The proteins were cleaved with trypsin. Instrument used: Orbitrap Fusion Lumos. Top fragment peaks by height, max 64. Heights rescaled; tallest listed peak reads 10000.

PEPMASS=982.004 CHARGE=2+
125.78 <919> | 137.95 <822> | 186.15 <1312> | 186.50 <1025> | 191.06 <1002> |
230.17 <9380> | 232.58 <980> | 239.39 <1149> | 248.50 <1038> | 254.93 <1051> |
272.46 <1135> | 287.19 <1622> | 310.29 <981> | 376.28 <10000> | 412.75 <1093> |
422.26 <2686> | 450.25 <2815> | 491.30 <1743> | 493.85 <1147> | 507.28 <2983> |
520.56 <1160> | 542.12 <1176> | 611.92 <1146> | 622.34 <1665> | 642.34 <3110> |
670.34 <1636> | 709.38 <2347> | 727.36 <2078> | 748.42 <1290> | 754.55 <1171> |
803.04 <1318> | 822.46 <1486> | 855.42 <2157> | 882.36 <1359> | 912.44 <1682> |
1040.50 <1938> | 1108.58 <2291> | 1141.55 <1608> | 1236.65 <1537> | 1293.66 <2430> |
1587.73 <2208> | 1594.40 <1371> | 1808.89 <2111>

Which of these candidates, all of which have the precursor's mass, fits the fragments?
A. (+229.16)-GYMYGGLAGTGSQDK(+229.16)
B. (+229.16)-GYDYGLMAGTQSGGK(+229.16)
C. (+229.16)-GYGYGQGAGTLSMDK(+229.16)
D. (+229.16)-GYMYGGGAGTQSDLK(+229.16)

C fits best.

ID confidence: firm
Assigned peaks: 230.17 whole tag; 287.19 b1+; 376.28 y1+; 422.26 a2+; 450.25 b2+; 491.30 y2+; 507.28 b3+; 622.34 y3+; 642.34 a4+; 670.34 b4+; 709.38 y4+; 727.36 b5+; 822.46 y5+; 855.42 b6+; 912.44 b7+; 1040.50 b9+; 1108.58 y9+; 1141.55 b10+; 1236.65 y10+; 1293.66 y11+; 1587.73 b14+